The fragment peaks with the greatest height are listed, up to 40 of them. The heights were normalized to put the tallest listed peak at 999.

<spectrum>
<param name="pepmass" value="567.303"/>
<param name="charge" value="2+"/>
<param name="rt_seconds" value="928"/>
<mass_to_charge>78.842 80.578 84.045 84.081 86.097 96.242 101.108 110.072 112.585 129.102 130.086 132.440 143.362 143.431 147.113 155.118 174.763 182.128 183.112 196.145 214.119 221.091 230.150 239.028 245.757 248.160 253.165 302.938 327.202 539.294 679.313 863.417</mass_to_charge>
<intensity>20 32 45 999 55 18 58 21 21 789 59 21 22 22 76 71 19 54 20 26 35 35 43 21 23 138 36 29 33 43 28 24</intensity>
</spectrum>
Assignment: KAAALANMDTK (90%)
Molecular formula: C47H84N14O16S
Theoretical neutral mass: 1132.5910 Da
Explained intensity: 83%
Cleavages seen: 4 of 10
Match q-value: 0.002
Organism: Priestia megaterium
Peaks accounted for: 147.113: y1 | 248.160: y2 | 679.313: y6 | 863.417: y8 | 129.102: y1-H2O | 130.086: y1-NH3 | 230.150: y2-H2O | 182.128: b2-H2O | 183.112: b2-NH3 | 253.165: b3-H2O | 101.108: a1 | 214.119: AAA internal | 327.202: AAAL internal | 84.081: immonium K-NH3 | 86.097: immonium L/I

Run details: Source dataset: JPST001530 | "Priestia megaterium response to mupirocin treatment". Organism of origin: Priestia megaterium NBRC 15308 = ATCC 14581. Recorded for this sample: strain: NBRC 15308 (ATCC 14581). Proteins were digested with trypsin. Mass spectrometer used: Q Exactive.